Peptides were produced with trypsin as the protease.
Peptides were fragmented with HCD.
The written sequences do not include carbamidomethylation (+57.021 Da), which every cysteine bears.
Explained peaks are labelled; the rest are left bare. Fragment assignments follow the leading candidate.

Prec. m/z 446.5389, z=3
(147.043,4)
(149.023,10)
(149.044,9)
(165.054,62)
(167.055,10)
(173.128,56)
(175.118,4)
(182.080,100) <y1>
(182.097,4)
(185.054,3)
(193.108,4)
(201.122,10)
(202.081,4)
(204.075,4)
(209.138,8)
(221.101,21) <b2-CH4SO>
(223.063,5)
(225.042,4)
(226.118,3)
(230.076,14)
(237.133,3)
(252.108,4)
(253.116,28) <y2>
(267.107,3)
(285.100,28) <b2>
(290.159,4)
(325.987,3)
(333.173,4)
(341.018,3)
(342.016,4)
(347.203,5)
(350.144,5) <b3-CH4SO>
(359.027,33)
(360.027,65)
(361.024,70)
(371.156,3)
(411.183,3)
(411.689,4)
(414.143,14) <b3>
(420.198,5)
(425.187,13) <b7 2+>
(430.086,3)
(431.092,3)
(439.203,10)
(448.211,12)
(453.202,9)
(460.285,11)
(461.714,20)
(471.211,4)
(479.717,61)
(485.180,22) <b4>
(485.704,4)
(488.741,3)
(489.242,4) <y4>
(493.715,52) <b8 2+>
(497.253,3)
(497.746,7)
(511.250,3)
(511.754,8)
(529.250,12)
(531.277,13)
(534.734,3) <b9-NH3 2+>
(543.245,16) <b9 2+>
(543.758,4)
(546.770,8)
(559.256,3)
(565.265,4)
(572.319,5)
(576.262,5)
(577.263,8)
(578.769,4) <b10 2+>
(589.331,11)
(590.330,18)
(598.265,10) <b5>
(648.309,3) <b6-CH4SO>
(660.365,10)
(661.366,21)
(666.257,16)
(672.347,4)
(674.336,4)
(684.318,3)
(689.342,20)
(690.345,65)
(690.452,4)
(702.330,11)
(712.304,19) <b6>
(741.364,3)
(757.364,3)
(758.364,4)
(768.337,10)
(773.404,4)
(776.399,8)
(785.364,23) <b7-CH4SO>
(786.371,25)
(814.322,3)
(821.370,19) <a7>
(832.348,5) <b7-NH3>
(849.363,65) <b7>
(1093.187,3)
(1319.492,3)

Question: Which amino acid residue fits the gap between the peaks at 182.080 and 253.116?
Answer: A difference of 71.036 is observed; it matches alanine (A), residue mass 71.037.

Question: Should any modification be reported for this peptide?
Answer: Affirmative: oxidation on M1.

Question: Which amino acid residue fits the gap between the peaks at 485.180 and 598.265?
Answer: The distance between the peaks is 113.085, which fits the residue mass of leucine or isoleucine (L/I), 113.084.

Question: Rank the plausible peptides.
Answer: M[Oxidation]HEALNHHVAY, probability 0.99
Likely interfering peptide: NDAELTAR (2+, m/z 445.22): 175.118 [y1], 230.076 [b2], 347.203 [y3], 460.285 [y4], 589.331 [y5], 660.365 [y6]